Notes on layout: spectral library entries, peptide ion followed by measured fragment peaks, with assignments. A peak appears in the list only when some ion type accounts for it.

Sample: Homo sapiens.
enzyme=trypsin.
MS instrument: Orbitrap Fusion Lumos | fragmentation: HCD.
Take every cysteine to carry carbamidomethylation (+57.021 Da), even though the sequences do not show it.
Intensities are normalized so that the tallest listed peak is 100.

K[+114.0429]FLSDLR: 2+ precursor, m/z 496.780
{120.08, 5} (immonium F)
{175.12, 10} (y1)
{288.20, 100} (y2)
{362.22, 8} (a2)
{390.22, 6} (b2)
{490.26, 33} (y4)
{503.30, 9} (b3)
{603.35, 72} (y5)
{750.42, 48} (y6)
Match confidence: 99%